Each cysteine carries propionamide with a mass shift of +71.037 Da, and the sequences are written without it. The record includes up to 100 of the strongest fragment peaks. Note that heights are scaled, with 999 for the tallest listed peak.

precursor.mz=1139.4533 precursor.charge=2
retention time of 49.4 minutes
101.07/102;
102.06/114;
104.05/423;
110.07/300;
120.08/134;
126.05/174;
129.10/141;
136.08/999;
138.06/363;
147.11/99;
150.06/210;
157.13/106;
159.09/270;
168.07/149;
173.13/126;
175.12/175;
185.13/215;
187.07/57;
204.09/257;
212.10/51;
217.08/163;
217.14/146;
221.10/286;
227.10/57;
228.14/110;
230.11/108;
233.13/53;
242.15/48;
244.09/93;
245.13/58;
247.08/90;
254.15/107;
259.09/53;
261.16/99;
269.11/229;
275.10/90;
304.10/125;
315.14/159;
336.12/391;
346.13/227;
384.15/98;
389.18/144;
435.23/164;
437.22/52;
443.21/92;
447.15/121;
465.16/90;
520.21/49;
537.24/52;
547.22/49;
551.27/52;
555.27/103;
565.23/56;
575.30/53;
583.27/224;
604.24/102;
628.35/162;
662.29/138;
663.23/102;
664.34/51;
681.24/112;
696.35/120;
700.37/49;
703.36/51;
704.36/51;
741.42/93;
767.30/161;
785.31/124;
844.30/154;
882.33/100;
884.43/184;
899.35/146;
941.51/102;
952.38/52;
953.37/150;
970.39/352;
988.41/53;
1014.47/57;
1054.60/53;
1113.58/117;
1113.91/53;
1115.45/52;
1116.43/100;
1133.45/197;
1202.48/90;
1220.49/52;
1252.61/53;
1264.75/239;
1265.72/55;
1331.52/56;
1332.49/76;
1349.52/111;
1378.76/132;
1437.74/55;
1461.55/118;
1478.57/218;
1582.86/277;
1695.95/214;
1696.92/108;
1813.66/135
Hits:
#1 AGEGSYGYNAYSEEYGDMIAM (firm)
Formula: C98H136N22O37S2 | Calculated monoisotopic mass: 2276.8878 Da | Matched intensity: 41% | Neutral mass: 2276.892 Da
Interpreted peaks:
136.08,imm. Y
104.05,imm. M
336.12,internal-YGD
970.39,b10
221.10,y2
346.13,internal-SEE
1478.57,b14
150.06,y1
1133.45,b11
767.30,b8-H2O
953.37,b10-NH3
899.35,b9
304.10,internal-GDM
785.31,b8
1461.55,b14-NH3
102.06,imm. E
1349.52,b13
230.11,a3
604.24,b7-H2O
101.07,a2
1116.43,b11-NH3
882.33,b9-NH3
384.15,b5-H2O
244.09,internal-GEG
1202.48,b12-H2O
465.16,internal-EYGD
1332.49,b13-NH3
1331.52,b13-H2O
565.23,b6
1220.49,b12
952.38,b10-H2O
1115.45,b11-H2O
547.22,b6-H2O

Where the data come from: The digest was prepared with trypsin. Acquired on Q Exactive.